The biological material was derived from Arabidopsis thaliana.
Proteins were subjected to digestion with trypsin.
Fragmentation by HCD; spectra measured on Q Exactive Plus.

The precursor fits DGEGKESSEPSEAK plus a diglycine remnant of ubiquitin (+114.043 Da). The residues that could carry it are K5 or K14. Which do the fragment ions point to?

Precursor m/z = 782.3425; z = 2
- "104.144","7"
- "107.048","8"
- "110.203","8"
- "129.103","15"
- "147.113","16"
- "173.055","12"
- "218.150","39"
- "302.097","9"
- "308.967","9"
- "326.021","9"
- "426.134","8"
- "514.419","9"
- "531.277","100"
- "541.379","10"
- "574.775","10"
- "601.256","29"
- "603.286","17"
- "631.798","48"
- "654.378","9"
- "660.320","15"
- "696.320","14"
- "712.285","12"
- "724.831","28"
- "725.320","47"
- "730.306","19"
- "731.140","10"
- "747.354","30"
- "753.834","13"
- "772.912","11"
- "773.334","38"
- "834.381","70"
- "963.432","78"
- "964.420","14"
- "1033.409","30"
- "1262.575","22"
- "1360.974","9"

The site is K5: DGEGK(+114.04)ESSEPSEAK. What is seen for y5+ at 531.277, y8+ at 834.381 and y9+ at 963.432 fits K5 and does not fit K14.

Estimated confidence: secure, 99%
Peak identities:
mz,ion
129.103,y1-H2O+
147.113,y1+
173.055,b2+
218.150,y2+
302.097,b3+
531.277,y5+
601.256,b5+
603.286,y10++
631.798,y11++
660.320,y6+
696.320,y12++
712.285,b6-H2O+
724.831,y13++
730.306,b6+
747.354,y7+
773.334,parent-H2O++
834.381,y8+
963.432,y9+
1033.409,b9+
1262.575,y11+